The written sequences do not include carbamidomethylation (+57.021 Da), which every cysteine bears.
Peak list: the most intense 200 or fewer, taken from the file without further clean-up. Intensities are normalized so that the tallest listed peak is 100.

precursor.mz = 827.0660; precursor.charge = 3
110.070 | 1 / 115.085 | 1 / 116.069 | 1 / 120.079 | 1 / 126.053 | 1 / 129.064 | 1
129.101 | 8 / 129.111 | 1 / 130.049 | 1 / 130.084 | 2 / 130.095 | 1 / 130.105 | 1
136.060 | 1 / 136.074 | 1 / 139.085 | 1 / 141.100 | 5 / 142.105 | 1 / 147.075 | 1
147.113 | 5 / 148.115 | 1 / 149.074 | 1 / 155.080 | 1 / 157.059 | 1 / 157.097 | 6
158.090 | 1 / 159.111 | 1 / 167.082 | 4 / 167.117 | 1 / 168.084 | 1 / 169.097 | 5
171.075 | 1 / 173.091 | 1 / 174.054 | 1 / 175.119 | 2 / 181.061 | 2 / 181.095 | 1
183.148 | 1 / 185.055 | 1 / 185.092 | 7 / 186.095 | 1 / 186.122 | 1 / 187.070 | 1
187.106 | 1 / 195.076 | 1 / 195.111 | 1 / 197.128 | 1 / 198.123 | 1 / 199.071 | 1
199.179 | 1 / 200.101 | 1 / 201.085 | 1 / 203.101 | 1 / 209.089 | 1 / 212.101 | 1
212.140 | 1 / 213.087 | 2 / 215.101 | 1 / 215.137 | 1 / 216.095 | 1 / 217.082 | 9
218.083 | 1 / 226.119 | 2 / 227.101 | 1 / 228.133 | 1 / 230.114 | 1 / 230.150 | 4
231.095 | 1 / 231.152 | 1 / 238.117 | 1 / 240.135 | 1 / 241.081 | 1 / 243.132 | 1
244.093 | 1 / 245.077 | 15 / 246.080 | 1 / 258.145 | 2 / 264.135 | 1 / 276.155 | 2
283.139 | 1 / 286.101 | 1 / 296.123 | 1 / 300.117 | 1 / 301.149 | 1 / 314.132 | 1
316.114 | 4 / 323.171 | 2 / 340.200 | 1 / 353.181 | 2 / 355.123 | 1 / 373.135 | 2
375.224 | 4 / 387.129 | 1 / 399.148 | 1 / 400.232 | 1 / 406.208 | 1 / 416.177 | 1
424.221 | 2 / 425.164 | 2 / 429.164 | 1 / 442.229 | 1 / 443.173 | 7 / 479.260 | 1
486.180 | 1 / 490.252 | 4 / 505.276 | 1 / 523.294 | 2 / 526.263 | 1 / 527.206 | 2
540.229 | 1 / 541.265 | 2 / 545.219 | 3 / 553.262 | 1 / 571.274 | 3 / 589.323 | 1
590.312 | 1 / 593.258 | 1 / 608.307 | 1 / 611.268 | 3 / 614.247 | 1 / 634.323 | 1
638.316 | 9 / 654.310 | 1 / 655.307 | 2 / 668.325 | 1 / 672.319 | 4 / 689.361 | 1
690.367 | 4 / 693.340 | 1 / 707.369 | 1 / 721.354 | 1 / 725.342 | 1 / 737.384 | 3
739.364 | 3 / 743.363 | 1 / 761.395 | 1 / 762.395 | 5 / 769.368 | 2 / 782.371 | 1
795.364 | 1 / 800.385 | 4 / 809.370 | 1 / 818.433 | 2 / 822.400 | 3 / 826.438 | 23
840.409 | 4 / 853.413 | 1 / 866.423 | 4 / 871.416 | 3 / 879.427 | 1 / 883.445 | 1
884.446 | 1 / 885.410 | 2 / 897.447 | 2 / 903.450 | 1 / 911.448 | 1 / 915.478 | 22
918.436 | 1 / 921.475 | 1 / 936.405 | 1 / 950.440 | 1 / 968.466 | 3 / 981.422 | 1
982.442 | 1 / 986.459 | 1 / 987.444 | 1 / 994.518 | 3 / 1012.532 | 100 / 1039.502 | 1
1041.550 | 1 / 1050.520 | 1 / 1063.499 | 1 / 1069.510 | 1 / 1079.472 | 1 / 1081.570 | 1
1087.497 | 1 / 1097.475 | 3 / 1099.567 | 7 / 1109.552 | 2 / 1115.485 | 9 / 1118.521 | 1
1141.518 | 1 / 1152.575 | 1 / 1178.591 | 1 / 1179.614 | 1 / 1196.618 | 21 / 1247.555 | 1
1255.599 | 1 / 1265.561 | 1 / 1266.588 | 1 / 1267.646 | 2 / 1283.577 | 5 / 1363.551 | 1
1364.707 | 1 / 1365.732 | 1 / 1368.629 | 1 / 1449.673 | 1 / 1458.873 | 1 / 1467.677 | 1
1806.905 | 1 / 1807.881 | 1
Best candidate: DEAGATKPDTEPAPSPPQTVDVEK, 0.99
Theoretical neutral mass: 2478.1762 Da
Precursor error: -0.0 ppm
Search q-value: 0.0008
Neutral mass: 2478.176 Da
Fragment assignments:
147.113  y(1)
276.155  y(2)
375.224  y(3)
490.252  y(4)
589.323  y(5)
690.367  y(6)
818.433  y(7)
915.478  y(8)
1012.532  y(9)
1099.567  y(10)
1196.618  y(11)
1267.646  y(12)
1364.707  y(13)
245.077  b(2)
316.114  b(3)
373.135  b(4)
545.219  b(6)
1115.485  b(11)
1283.577  b(13)
129.101  y(1)-H2O
130.084  y(1)-NH3
258.145  y(2)-H2O
994.518  y(9)-H2O
1109.552  y(22)-NH3^2
355.123  b(4)-H2O
527.206  b(6)-H2O
655.307  b(7)-H2O
1097.475  b(11)-H2O
1265.561  b(13)-H2O
217.082  a(2)
1087.497  a(11)
155.080  internal AT-H2O
157.097  internal PS-CO
167.082  internal PS-H2O
167.117  internal PP-CO
169.097  internal PA
173.091  internal AT
185.092  internal PS
187.106  internal VD-CO
195.111  internal PP
198.123  internal PQ-CO
201.085  internal EA
212.101  internal QT-H2O
212.140  internal TK-H2O
213.087  internal PD
215.101  internal VD
226.119  internal PQ
227.101  internal EP
230.114  internal QT
230.150  internal TK
296.123  internal PDT-H2O
301.149  internal AGAT
314.132  internal PDT
323.171  internal PPQ
353.181  internal PAPS
424.221  internal PPQT
442.229  internal TKPD
540.229  internal PDTEP
541.265  internal PQTVD
608.307  internal PSPPQT
611.268  internal PDTEPA
638.316  internal PPQTVD
148.115  y(1) isotope
168.084  internal PS-H2O isotope
186.095  internal PS isotope
218.083  a(2) isotope
231.152  internal TK isotope
246.080  b(2) isotope

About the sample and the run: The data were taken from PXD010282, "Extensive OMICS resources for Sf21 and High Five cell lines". The study covers Spodoptera frugiperda and Trichoplusia ni. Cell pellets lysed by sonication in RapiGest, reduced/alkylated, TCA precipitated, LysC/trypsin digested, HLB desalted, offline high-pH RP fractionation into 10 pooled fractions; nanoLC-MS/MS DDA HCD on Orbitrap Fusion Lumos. The sample: strain: Sf21; material: cells; extract: tryptic peptides, high pH reversed-phase prefractionated; method: MaxQuant Andromeda peak list, HCD FTMS. Proteins were subjected to digestion with trypsin. Charge deconvolution was applied to those fragments whose charge was readable.